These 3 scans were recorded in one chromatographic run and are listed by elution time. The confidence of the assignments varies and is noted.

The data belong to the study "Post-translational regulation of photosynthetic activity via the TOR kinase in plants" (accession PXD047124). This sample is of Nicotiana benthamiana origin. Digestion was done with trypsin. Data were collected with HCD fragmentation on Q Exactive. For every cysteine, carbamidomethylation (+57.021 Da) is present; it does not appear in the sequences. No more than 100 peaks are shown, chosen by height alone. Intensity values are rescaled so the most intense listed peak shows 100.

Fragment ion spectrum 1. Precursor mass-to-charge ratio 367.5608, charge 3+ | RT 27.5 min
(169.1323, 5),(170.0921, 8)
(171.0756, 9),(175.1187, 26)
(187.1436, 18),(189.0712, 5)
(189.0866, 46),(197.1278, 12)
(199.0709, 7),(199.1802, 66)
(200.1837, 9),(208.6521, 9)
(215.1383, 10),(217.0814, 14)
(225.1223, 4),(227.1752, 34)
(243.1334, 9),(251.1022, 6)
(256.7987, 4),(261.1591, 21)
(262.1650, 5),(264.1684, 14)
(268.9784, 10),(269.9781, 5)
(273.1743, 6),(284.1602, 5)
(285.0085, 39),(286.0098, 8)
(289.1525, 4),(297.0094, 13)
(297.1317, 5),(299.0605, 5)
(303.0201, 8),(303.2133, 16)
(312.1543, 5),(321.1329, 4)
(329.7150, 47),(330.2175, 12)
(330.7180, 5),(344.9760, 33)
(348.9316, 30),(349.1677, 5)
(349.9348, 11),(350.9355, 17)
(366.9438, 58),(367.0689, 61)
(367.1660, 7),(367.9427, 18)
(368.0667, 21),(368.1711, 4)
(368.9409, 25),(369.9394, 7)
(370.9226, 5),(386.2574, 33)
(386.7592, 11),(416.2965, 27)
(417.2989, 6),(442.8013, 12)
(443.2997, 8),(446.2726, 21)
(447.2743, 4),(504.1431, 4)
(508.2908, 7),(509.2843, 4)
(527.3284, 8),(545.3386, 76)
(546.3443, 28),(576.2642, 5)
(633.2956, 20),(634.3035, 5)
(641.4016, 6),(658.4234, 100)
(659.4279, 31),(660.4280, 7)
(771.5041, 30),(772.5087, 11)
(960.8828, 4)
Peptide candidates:
1. ESLILELRK - likely
Assignments: 189.09 (a_2), 199.07 (b_2-H2O), 199.18 (internal LI-CO), 200.18 (internal LI-CO+i), 208.65 (y_3^2), 215.14 (internal LE-CO), 217.08 (b_2), 225.12 (internal LE-H2O), 227.18 (internal LI), 243.13 (internal LE), 264.17 (y_4-H2O^2), 273.17 (y_4^2), 303.21 (y_2), 312.15 (b_3-H2O), 329.72 (y_5^2), 330.22 (y_5^2+i), 330.72 (y_5^2+2i), 386.26 (y_6^2), 386.76 (y_6^2+i), 416.30 (y_3), 417.30 (y_3+i), 442.80 (y_7^2), 443.30 (y_7^2+i), 527.33 (y_4-H2O), 545.34 (y_4), 546.34 (y_4+i), 641.40 (y_5-NH3), 658.42 (y_5), 659.43 (y_5+i), 660.43 (y_5+2i), 771.50 (y_6), 772.51 (y_6+i)

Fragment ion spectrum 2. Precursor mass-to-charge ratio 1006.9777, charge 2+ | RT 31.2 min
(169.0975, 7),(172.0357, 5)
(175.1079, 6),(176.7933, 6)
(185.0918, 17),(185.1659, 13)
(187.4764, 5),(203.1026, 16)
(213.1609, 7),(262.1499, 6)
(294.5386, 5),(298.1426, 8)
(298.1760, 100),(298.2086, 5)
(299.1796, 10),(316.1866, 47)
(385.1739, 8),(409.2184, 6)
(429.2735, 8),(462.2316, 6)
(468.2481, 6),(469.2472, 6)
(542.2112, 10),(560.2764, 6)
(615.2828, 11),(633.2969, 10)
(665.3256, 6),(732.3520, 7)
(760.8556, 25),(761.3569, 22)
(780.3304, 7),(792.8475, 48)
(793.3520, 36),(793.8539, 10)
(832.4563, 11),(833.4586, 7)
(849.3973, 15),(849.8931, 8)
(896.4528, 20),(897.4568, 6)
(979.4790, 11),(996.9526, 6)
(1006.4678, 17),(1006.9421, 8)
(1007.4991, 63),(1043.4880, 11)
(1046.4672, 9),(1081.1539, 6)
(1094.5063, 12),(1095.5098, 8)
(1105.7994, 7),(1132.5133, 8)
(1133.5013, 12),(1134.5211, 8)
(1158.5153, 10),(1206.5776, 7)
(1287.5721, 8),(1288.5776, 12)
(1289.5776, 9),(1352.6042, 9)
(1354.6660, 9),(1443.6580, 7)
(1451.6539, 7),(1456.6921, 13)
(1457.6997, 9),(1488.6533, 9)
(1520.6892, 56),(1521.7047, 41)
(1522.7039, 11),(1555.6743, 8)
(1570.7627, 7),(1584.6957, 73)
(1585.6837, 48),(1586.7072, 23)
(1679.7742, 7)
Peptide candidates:
1. TTILPAEEDM[Oxidation]PAIM[Oxidation]SSFK - toss-up
Assignments: 169.10 (internal PA), 175.11 (a_2), 185.09 (b_2-H2O), 203.10 (b_2), 298.14 (internal PAE), 298.18 (b_3-H2O), 299.18 (b_3-H2O+i), 316.19 (b_3), 429.27 (b_4), 468.25 (y_4), 542.21 (internal PAEED), 615.28 (y_5), 760.86 (y_14-CH4SO^2), 761.36 (y_14-CH4SO^2+i), 792.85 (y_14^2), 793.35 (y_14^2+i), 793.85 (y_14^2+2i), 832.46 (y_8-CH4SO), 833.46 (y_8-CH4SO+i), 849.40 (y_15^2), 849.89 (y_15^2+i), 896.45 (y_8), 897.46 (y_8+i), 1043.49 (y_9), 1158.52 (y_10), 1287.57 (y_11), 1288.58 (y_11+i), 1289.58 (y_11+2i), 1352.60 (y_12-CH4SO), 1520.69 (y_14-CH4SO), 1521.70 (y_14-CH4SO+i), 1522.70 (y_14-CH4SO+2i), 1584.70 (y_14), 1679.77 (y_15-H2O)

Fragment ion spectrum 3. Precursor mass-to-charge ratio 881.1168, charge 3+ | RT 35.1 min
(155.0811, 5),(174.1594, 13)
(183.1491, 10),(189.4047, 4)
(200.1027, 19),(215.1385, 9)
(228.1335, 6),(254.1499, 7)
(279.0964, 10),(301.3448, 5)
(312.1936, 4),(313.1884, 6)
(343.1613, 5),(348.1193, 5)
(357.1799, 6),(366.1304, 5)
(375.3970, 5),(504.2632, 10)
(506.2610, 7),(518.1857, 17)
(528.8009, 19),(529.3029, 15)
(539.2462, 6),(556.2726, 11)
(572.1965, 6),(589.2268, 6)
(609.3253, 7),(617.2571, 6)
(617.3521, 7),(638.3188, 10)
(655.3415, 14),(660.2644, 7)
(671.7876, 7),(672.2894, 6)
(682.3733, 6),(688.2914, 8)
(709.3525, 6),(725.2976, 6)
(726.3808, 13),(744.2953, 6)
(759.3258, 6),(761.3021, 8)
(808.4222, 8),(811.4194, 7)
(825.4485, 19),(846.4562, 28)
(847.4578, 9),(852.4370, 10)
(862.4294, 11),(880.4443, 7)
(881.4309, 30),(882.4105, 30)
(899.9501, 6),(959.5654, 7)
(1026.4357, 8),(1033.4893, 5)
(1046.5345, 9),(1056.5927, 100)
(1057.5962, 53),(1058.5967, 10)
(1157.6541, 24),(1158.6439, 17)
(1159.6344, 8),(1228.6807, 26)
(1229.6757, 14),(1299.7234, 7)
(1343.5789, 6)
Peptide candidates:
1. AQLNEVAVGGSSNDAATPITQLEEVK - likely
Assignments: 200.10 (b_2), 215.14 (internal IT), 228.13 (internal LN), 312.19 (internal TPI), 313.19 (b_3), 343.16 (internal NEV), 357.18 (internal LNE), 504.26 (y_4), 528.80 (y_9^2), 529.30 (y_9^2+i), 539.25 (b_5-NH3), 556.27 (b_5), 617.35 (y_5), 638.32 (b_6-NH3), 655.34 (b_6), 682.37 (internal PITQLE), 709.35 (b_7-NH3), 726.38 (b_7), 808.42 (y_15^2), 825.45 (b_8), 846.46 (y_7), 847.46 (y_7+i), 899.95 (y_18-H2O^2), 1056.59 (y_9), 1057.60 (y_9+i), 1058.60 (y_9+2i), 1157.65 (y_10), 1228.68 (y_11), 1229.68 (y_11+i), 1299.72 (y_12)